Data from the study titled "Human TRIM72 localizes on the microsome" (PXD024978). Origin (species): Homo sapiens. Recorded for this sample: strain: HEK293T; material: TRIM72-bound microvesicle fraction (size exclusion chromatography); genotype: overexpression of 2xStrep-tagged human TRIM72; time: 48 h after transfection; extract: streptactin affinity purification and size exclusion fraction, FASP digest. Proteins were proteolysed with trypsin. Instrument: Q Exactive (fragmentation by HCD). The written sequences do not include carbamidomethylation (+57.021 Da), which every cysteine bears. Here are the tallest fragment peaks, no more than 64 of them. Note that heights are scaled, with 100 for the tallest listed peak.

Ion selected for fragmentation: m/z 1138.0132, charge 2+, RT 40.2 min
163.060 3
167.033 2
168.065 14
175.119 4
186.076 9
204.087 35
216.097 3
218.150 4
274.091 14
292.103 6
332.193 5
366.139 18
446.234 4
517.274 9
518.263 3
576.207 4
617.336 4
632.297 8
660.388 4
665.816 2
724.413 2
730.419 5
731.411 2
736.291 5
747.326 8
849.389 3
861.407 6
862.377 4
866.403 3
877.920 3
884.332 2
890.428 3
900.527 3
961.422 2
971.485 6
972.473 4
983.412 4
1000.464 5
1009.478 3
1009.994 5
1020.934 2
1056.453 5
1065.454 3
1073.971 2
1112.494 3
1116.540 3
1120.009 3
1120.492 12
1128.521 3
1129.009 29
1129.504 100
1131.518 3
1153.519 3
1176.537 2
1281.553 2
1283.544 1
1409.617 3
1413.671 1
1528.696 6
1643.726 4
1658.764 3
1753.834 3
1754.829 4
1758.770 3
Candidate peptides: {"QFYDQALQQAVVDDDANNAK plus a sodium ion in place of a proton (+21.982 Da), site not determined": "strong"}
Organism: Homo sapiens; Measured neutral mass: 2274.012 Da
Peaks accounted for: 218.150 [y2], 332.193 [y3], 446.234 [y4], 517.274 [y5], 632.297 [y6], 736.291 [b6-NH3], 747.326 [y7], 849.389 [b7-NH3], 861.407 [y16(2+)], 866.403 [b7], 884.332 [y8], 983.412 [y9], 1000.464 [y18(2+)], 1065.454 [y10-NH3], 1073.971 [y19(2+)], 1129.009 [precursor-H2O(2+)], 1129.504 [precursor-NH3(2+)], 1153.519 [y11], 1176.537 [b10-NH3], 1281.553 [y12], 1409.617 [y13], 1528.696 [b13], 1643.726 [b14], 1758.770 [b15]